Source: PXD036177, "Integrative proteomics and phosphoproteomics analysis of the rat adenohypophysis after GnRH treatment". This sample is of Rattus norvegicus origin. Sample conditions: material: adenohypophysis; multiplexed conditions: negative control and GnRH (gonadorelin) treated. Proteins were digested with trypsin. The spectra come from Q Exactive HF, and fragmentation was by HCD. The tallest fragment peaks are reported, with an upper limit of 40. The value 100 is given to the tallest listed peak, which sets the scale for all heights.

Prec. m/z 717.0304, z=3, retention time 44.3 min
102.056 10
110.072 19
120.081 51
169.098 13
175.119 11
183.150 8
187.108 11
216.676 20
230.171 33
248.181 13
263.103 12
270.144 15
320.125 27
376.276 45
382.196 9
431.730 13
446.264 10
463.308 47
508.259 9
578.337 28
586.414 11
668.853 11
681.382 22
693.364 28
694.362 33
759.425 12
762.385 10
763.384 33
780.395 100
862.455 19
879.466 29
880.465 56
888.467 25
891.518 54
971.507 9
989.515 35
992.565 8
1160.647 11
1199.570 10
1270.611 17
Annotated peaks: 120.081 (Imm-F), 169.098 (internal-SV-H2O), 187.108 (internal-SV), 230.171 (intact tag), 263.103 (internal-FN(+0.98)), 320.125 (internal-FN(+0.98)G), 376.276 (y1), 463.308 (y2), 508.259 (b2), 578.337 (y3), 693.364 (y4), 694.362 (b4), 762.385 (y5-H2O), 763.384 (b5-H2O), 780.395 (y5), 862.455 (b6-H2O), 879.466 (y6), 880.465 (b6), 989.515 (y8-H2O), 1199.570 (b9), 1270.611 (b10)
Call: (+229.16)-YDSVSVFN(+0.98)GAVSDDSK(+229.16)
P(correct): 0.95
Elemental formula: C88[13C]8H147N19[15N]2O34 | Theoretical neutral mass: 2148.0628 Da | Matched intensity: 69% | Bonds covered: 10 of 15 | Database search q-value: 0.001